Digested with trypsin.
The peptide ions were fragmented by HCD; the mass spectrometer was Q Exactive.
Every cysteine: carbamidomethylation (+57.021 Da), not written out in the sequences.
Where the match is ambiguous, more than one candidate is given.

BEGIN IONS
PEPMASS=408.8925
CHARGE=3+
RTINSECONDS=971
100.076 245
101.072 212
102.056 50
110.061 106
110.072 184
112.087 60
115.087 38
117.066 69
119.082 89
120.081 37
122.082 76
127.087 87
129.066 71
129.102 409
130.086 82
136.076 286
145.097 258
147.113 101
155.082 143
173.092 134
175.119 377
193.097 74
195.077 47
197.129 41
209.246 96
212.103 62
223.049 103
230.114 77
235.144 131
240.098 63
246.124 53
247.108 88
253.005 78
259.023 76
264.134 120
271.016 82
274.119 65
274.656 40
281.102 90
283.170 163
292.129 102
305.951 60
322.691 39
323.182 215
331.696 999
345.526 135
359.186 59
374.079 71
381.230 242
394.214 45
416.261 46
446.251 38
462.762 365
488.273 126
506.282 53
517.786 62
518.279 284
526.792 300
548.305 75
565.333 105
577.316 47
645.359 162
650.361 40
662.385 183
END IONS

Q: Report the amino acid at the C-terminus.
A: It is arginine (R).

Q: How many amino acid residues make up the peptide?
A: A total of 10 residues.

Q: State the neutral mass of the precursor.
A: 1223.656 Da, found by subtracting 1.00728 from the m/z and multiplying the difference by 3.

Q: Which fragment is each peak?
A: Q immonium (101.072) | H immonium (110.072) | R-NH3 immonium (112.087) | Y immonium (136.076) | a2 (145.097) | b2-H2O (155.082) | b2 (173.092) | y1 (175.119) | int VP (197.129) | int TQ-H2O (212.103) | int TQ (230.114) | int QY-CO (264.134) | y4-NH3++ (274.656) | y4++ (283.170) | int QY (292.129) | y5-NH3++ (323.182) | y5++ (331.696) | y6++ (381.230) | y7++ (462.762) | int PPHR (488.273) | y8-NH3++ (518.279) | y8++ (526.792) | y4-NH3 (548.305) | y4 (565.333) | y9++ (577.316) | y5-NH3 (645.359) | y5 (662.385)

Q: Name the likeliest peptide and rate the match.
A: {"ATQYVPPHRR": "99%"}

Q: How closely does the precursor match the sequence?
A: Calculated m/z: 408.8914; error: +2.7 ppm.

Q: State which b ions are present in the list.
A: b2.

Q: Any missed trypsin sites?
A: 1 in total, after R9.

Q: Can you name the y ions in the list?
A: y1, y4, y5, y6, y7, y8 and y9.